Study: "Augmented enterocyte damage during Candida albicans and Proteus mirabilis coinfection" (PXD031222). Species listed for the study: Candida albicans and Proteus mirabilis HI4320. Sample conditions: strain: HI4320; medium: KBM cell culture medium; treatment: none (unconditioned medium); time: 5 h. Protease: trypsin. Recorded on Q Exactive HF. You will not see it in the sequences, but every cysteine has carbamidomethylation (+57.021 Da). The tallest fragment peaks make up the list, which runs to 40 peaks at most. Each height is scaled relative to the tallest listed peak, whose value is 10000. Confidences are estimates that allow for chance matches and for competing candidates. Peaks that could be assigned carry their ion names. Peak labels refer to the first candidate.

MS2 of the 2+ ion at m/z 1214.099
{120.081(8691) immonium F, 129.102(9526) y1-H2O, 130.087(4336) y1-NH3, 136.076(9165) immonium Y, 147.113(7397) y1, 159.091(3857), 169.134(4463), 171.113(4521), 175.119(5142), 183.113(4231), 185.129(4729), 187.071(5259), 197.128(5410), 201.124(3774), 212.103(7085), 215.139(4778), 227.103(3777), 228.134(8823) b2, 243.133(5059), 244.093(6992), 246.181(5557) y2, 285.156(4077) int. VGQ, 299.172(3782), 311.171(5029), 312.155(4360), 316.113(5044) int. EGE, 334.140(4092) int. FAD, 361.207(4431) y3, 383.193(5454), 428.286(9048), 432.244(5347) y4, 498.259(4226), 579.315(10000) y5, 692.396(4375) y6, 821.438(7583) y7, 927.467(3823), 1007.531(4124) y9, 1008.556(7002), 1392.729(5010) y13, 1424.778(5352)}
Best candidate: LNEGEEYTVGQSISVEIFADVK
Estimated confidence: 90%
Calculated monoisotopic mass: 2426.1853 Da
Explained intensity: 48%
Bonds covered: 10 of 21
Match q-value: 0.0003
From protein: Large ribosomal subunit protein uL3 (rplC, B4F1I4)
Protein positions: 84-105
Organism: Proteus mirabilis